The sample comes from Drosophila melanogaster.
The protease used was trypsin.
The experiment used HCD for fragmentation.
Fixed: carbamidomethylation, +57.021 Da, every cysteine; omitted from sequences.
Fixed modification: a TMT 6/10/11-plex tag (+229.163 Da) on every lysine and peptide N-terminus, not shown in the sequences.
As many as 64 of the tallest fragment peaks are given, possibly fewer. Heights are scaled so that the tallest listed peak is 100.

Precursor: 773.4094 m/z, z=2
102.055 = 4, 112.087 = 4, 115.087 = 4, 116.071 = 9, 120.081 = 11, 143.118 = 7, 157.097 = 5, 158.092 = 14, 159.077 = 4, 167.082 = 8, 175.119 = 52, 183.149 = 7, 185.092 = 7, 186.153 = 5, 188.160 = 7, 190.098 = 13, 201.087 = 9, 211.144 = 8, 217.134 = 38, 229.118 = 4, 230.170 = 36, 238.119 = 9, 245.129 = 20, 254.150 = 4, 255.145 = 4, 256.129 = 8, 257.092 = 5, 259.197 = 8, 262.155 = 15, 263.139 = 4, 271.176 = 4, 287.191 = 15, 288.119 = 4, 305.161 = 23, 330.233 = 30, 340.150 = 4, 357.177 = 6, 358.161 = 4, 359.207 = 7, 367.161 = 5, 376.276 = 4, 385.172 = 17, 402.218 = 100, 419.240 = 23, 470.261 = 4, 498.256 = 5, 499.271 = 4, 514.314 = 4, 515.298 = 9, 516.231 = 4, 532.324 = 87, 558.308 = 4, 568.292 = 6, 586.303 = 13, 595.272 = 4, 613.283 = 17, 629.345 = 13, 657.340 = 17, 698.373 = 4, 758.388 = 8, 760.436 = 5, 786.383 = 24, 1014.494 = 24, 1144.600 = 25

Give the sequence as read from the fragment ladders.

At charge 2+, a precursor m/z of 773.4094 gives a neutral mass of 1544.804 Da.

y fragments, read from the C-terminus, starting with one water and one proton (19.018):
y1 175.119: +156.101 = R
y3 419.240: +244.121 = a gap consistent with F + P, or L/I + M
y4 532.324: +113.084 = L/I
y6 760.436: +228.112 = a gap consistent with D + L/I, or E + V, or M + P
y 1144.600: +384.164 = a gap, left open
The whole peptide (MH+) lies 401.21 above the last y ion, matching a gap consistent with D + G, after taking off the terminal +229.16

With a proton (1.007) as the starting point, the b ladder from the N-terminus reads:
b1 287.191: +286.184 = G with the terminal +229.16
b2 402.218: +115.027 = D
b3 499.271: +97.053 = P
b4 586.303: +87.032 = S
b5 657.340: +71.037 = A
b6 786.383: +129.043 = E
b8 1014.494: +228.111 = a gap consistent with D + L/I, or E + V, or M + P

What the steps support is GDPSAE[228.111 Da]L[244.121 Da]R; they leave the rest open. Each L may be isoleucine.

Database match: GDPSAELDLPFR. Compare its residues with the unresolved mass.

The gap of 228.111 is LD, calculated 228.111.
The gap of 244.121 is PF, calculated 244.121.
The whole peptide comes to 1544.804 Da, against 1544.804 measured.

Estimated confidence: 0.99
Peaks accounted for: imm E 102.055 | imm R-NH3 112.087 | imm F 120.081 | internal PS-CO 157.097 | y1-NH3 158.092 | internal SA 159.077 | internal PS-H2O 167.082 | y1 175.119 | internal LP-CO 183.149 | internal PS 185.092 | internal AE 201.087 | internal LP 211.144 | internal PF-CO 217.134 | internal LD 229.118 | intact tag 230.170 | internal PSA-H2O 238.119 | internal PF 245.129 | internal PSA 256.129 | a1 259.197 | b1 287.191 | internal SAE 288.119 | y2-NH3 305.161 | internal ELD-H2O 340.150 | internal ELD 358.161 | internal PSAE 385.172 | b2 402.218 | y3 419.240 | internal PSAEL 498.256 | b3 499.271 | y4-H2O 514.314 | y4-NH3 515.298 | y4 532.324 | a4 558.308 | b4-H2O 568.292 | b4 586.303 | internal PSAELD 613.283 | y5-H2O 629.345 | b5 657.340 | a6 758.388 | y6 760.436 | b6 786.383 | b8 1014.494 | y10 1144.600